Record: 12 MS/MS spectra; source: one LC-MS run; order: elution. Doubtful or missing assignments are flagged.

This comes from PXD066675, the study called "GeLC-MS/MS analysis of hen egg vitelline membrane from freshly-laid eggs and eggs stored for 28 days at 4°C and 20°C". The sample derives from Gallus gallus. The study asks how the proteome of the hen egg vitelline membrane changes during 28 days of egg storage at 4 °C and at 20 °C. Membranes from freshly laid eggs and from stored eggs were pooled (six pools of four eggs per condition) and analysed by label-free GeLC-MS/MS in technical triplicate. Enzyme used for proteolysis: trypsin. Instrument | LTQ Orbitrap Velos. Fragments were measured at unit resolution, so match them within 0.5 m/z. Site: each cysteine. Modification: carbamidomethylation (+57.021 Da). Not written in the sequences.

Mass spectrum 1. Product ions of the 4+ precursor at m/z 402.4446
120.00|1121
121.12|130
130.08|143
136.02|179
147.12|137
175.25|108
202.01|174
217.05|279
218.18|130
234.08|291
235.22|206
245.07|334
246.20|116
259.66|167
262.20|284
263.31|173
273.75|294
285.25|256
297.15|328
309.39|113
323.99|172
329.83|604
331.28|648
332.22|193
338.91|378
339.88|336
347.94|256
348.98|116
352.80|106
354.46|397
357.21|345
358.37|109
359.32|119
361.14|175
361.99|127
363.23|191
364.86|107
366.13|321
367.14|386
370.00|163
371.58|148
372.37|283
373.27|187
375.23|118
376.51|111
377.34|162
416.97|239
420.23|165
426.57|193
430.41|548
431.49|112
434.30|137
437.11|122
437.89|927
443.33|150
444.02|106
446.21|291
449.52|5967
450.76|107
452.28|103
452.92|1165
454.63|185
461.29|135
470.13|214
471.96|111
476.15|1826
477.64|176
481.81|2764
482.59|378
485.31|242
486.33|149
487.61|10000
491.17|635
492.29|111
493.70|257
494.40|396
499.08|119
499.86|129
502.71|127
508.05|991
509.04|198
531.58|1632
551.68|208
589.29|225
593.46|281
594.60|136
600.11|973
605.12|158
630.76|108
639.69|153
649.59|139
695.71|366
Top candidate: FNFHGNCHYVLAK, probability 99%
Error: -1.1 ppm | Backbone bonds with an ion: 6 of 12
Explained peaks:
y12^3 or b12^3: 487.61
y11^3: 449.52
b12-H2O^3 or y12-NH3^3: 481.81
y9^2: 531.58
F immonium: 120.00
b8^2: 508.05
y10^2: 600.11
y3: 331.28
b2-NH3: 245.07
a2: 234.08
b2: 262.20
y5: 593.46
b9^2: 589.29
y5 13C: 594.60

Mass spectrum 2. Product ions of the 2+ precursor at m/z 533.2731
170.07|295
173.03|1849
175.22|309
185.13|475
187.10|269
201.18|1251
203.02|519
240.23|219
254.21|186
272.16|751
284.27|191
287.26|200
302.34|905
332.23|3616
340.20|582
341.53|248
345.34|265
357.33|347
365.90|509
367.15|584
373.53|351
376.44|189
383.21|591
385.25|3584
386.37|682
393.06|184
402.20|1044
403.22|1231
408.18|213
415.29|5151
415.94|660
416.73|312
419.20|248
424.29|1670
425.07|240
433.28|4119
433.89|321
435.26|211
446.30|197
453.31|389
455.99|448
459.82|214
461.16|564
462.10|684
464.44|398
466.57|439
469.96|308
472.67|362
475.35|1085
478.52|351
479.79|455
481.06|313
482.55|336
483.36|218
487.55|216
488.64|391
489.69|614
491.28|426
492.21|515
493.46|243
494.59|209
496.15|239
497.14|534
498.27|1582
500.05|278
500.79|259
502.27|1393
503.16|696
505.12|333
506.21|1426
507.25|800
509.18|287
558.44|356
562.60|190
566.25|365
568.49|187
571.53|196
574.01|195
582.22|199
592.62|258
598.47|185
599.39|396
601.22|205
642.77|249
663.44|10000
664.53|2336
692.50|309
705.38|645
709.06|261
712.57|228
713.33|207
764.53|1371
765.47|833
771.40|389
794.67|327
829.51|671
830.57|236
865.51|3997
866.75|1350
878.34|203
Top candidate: SITTPFM[Oxidation]PR, probability 99%
Error: -0.8 ppm | Backbone bonds with an ion: 6 of 8 | Protein match: Long intergenic non-protein coding RNA 954 (LINC00954, A0A8V0XAA5) | Species: Gallus gallus
Explained peaks:
y5: 663.44
y7^2: 433.28
y7: 865.51
y5^2: 332.23
b4-H2O: 385.25
y5 13C: 664.53
a2: 173.03
y7-H2O^2: 424.29
y6: 764.53
b2: 201.18
b4: 403.22
y3-NH3: 402.20
b3: 302.34
y6 13C: 765.47
y2: 272.16
b4-H2O 13C: 386.37
y1: 175.22
y3: 419.20

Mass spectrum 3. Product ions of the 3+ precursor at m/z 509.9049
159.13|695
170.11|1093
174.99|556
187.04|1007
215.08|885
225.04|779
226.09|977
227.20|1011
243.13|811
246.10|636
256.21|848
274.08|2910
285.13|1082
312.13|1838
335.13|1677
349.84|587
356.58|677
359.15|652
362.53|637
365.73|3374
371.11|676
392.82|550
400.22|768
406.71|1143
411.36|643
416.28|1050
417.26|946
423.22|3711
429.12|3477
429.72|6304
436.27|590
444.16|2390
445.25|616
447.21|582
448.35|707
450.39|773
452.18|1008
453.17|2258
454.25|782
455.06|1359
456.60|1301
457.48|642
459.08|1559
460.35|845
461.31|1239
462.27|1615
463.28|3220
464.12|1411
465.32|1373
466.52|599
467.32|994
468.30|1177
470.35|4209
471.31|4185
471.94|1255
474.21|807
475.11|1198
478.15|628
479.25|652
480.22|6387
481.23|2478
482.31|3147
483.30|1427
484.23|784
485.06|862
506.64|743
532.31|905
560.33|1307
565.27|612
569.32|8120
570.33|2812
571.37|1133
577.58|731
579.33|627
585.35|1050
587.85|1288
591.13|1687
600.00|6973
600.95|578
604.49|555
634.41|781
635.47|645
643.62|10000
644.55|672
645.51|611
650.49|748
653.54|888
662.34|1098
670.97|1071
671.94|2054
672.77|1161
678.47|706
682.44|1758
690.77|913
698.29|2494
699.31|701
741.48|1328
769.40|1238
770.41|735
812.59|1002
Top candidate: ELSWSRAESFCR, probability 99%
Error: -0.5 ppm | Backbone bonds with an ion: 8 of 11
Explained peaks:
y10^2: 643.62
y4: 569.32
y9^2: 600.00
b8^2: 480.22
y7^2: 463.28
y3: 482.31
y4 13C: 570.33
y5: 698.29
b3-H2O: 312.13
y2: 335.13
y6: 769.40
a2: 215.08
b2: 243.13
y6 13C: 770.41
y5 13C: 699.31
W immonium: 159.13

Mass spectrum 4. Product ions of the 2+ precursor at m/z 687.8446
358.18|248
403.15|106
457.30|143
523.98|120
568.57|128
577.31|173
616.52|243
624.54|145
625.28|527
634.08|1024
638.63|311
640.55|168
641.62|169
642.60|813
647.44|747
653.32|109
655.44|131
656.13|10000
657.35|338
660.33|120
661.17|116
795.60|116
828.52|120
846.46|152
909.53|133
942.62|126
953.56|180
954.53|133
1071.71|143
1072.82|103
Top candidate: M[Oxidation]REFTLFSATR, probability 90%
Error: -1.1 ppm | Backbone bonds with an ion: 0 of 10 | Protein match: Olfactomedin-like protein 3 (OLFML3, Q25C36) | Species: Gallus gallus
Explained peaks: none made

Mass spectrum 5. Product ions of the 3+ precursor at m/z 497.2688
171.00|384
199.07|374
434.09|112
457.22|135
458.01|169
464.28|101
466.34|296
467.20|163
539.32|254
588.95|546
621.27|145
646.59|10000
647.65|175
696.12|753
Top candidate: VVDVDKLCLDVSK, probability 90%
Error: -0.8 ppm | Backbone bonds with an ion: 4 of 12
Explained peaks:
y11^2: 646.59
y12^2: 696.12
y10^2: 588.95
a2: 171.00
b2: 199.07
y9^2: 539.32

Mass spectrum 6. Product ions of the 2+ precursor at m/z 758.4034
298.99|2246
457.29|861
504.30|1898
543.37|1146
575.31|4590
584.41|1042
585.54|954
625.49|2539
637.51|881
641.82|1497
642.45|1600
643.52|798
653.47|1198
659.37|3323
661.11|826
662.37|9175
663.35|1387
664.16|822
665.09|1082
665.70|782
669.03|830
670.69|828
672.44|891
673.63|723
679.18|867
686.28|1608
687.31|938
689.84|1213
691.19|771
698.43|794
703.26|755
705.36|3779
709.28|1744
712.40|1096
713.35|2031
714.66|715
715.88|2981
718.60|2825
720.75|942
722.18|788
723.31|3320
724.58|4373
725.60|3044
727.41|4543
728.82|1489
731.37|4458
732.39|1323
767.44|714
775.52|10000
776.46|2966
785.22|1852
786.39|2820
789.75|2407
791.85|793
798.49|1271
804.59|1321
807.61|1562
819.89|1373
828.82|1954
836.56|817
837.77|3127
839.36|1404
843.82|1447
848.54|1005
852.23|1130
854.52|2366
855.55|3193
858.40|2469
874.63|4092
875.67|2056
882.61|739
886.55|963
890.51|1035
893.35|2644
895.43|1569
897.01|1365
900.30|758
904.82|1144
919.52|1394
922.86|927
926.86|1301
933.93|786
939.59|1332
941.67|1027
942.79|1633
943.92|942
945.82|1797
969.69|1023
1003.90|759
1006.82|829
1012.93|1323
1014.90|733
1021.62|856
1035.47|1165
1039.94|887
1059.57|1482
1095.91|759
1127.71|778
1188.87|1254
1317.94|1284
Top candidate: VVEENAVLSADTLR, probability 99%
Error: -1.2 ppm | Backbone bonds with an ion: 8 of 13 | Protein match: Protein tweety homolog (TTYH3, A0A8V0Z5R3) | Species: Gallus gallus
Explained peaks:
y7: 775.52
y6: 662.37
y5: 575.31
y8: 874.63
y12^2: 659.37
b7-H2O: 723.31
y7 13C: 776.46
b8: 854.52
y8 13C: 875.67
y4: 504.30
b6: 642.45
y10: 1059.57
y6 13C: 663.35
a5: 543.37
b9: 941.67
b4: 457.29
b8-H2O: 836.56
b6 13C: 643.52
b11: 1127.71

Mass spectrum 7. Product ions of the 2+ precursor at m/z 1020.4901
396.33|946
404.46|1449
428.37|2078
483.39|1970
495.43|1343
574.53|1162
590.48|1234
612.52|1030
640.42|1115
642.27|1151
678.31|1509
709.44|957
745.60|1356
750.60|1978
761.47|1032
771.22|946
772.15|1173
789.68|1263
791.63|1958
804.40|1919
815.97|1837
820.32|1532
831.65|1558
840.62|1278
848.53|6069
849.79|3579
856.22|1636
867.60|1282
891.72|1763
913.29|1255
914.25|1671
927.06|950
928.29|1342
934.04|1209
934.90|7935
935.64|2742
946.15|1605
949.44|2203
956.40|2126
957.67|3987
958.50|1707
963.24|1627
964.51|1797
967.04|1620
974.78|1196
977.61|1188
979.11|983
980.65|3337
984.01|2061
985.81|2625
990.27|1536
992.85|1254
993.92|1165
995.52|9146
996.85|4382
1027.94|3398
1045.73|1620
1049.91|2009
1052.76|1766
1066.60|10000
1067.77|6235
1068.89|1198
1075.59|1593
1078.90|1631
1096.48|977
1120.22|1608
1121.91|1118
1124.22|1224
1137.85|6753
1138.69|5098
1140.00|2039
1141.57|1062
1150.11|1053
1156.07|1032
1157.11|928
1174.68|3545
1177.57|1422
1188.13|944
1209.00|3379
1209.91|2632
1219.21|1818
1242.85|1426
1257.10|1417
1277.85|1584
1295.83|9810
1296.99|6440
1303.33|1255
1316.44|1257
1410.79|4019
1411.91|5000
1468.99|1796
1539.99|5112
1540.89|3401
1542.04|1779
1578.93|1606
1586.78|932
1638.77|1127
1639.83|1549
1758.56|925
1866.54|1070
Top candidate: TATGAVEDSAAAFGNSWKTR, probability 99%
Error: -2.5 ppm | Backbone bonds with an ion: 13 of 19
Explained peaks:
y9: 1066.60
y12: 1295.83
y8: 995.52
y18^2: 934.90
y10: 1137.85
y12 13C: 1296.99
y9 13C: 1067.77
y7: 848.53
y14: 1539.99
y10 13C: 1138.69
y13: 1410.79
b13-H2O: 1174.68
y14 13C: 1540.89
y11: 1209.00
y11 13C: 1209.91
b6-H2O: 483.39
y6: 791.63
a9: 804.40
b12: 1045.73
y15^2: 820.32
y3: 404.46
b8: 745.60
y4: 590.48
y8-H2O: 977.61
y15: 1638.77
b7-H2O: 612.52

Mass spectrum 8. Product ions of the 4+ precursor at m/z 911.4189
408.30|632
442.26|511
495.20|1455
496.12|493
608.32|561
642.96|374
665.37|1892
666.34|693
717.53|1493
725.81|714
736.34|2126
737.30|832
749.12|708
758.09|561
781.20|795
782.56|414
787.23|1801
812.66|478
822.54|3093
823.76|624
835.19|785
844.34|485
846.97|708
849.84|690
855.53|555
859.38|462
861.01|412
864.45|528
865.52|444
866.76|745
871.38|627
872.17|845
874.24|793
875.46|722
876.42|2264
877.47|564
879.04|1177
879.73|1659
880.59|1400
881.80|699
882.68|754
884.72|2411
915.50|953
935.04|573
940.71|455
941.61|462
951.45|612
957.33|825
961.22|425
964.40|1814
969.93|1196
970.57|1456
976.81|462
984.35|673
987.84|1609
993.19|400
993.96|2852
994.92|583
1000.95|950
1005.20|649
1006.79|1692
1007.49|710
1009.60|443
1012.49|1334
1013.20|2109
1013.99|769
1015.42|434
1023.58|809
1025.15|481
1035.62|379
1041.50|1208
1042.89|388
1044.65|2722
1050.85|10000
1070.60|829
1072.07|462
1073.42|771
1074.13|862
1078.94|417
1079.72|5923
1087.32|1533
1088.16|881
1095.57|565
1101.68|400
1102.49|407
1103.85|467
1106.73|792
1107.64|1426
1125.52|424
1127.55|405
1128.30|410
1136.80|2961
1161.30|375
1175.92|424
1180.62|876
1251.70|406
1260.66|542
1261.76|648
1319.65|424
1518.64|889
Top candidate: ALSAPHGAHFGQGSDPIWLDDVSCTGTEAGLSTCK, probability 90%
Error: -1.4 ppm | Backbone bonds with an ion: 12 of 34
Explained peaks:
b17^2: 822.54
b22^2: 1136.80
y7: 736.34
y6: 665.37
b23^3: 787.23
b21^2: 1087.32
b15^2: 717.53
y4: 495.20
b30^3: 1012.49
b28^3: 969.93
b18^2: 915.50
b30^2: 1518.64
y7 13C: 737.30
y10: 1023.58
y6 13C: 666.34
y3: 408.30
y5: 608.32
y4 13C: 496.12

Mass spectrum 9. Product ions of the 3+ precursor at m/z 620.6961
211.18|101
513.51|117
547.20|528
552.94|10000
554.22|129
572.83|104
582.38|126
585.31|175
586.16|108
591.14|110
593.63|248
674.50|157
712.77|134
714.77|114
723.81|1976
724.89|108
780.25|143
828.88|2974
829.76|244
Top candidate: GFPLPNLAHTSLVGPVIK, probability 60%
Explained peaks:
y16^3: 552.94
y16^2: 828.88
y14^2: 723.81

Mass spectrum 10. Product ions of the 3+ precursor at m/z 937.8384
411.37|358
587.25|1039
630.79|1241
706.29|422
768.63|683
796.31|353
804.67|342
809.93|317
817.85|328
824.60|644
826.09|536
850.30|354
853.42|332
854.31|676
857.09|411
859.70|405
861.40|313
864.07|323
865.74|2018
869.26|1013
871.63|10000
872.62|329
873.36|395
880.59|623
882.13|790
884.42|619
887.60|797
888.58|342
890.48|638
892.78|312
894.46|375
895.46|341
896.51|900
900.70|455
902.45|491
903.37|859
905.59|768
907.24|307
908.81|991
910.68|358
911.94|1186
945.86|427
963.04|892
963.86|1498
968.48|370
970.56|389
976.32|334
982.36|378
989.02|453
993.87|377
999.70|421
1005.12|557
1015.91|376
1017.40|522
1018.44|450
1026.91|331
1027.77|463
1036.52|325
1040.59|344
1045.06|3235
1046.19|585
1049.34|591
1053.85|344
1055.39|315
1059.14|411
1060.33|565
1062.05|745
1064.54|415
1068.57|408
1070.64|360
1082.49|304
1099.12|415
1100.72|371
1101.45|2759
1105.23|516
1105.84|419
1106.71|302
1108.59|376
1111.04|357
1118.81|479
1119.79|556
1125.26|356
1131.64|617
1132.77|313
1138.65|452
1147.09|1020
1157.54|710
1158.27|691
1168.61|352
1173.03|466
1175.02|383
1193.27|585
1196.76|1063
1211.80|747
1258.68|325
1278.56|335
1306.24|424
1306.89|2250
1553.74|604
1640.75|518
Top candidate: VTPEALIYSTSLNYSPVHAGNPVIIR, probability 90%
Error: -1.2 ppm | Backbone bonds with an ion: 6 of 25 | Protein match: Zona pellucida sperm-binding protein 3 (A0A8V0ZJ05) | Species: Gallus gallus
Explained peaks:
y24^3: 871.63
y20^2: 1101.45
y12^2: 630.79
y11^2: 587.25
y16^2 or b16^2: 869.26
y18^2: 963.04
b8: 887.60
y22^2: 1193.27
y24^2: 1306.24
b8 13C: 888.58

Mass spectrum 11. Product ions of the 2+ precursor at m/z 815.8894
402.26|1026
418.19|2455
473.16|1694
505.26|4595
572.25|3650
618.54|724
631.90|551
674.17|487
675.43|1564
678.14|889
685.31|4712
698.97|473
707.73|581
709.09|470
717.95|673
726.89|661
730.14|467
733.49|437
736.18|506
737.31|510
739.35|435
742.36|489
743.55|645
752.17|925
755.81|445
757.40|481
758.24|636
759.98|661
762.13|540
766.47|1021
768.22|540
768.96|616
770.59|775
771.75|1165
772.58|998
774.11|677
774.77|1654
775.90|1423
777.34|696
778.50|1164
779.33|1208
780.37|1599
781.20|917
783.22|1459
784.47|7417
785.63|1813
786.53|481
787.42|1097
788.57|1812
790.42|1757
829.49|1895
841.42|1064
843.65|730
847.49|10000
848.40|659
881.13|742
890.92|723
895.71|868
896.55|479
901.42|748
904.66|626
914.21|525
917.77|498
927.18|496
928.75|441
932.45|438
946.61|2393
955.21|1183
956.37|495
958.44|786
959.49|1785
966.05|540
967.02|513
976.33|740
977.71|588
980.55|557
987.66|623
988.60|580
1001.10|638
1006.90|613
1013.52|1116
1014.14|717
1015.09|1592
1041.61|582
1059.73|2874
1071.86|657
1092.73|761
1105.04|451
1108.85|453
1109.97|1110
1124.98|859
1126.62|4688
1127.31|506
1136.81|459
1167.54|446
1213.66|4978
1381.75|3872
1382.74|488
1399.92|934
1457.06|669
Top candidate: not identified

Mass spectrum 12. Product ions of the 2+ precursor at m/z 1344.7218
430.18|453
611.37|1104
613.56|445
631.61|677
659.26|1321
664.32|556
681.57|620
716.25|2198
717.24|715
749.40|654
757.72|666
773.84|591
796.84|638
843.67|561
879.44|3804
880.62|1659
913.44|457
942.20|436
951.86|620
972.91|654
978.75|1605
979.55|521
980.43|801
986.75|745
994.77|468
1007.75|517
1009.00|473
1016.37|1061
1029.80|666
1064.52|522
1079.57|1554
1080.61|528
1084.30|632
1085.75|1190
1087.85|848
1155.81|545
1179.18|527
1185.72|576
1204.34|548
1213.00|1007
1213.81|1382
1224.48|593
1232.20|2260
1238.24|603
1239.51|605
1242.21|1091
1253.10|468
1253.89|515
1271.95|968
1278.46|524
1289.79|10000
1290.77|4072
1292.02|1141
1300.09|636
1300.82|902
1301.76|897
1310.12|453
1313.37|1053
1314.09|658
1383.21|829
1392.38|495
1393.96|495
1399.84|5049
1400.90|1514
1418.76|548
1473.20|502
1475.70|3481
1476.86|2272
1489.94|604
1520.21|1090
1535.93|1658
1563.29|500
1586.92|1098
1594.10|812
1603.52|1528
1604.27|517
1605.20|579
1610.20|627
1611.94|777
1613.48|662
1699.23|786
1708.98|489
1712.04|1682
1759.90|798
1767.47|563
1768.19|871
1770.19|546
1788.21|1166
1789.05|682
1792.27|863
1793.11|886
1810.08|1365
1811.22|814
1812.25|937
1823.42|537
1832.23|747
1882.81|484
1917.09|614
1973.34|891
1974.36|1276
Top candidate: VVSNFILQALQGEPLTVYGPGTQTR, probability 99%
Error: +0.3 ppm | Backbone bonds with an ion: 10 of 24 | Protein match: UDP-glucuronic acid decarboxylase 1 (UXS1, E1BV28) | Species: Gallus gallus
Explained peaks:
y12: 1289.79
b13: 1399.84
y12 13C: 1290.77
y8: 879.44
y14: 1475.70
y14 13C: 1476.86
y7: 716.25
y8 13C: 880.62
y9: 978.75
y10: 1079.57
b13 13C: 1400.90
b11: 1213.81
b17: 1810.08
y6: 659.26
b18 13C: 1974.36
b10: 1085.75
y17: 1788.21
y15-NH3: 1586.92
b18: 1973.34
b17 13C: 1811.22
y7 13C: 717.24
y17 13C: 1789.05
a11: 1185.72
y13: 1418.76
y10 13C: 1080.61
y9 13C: 979.55
b12-NH3: 1253.89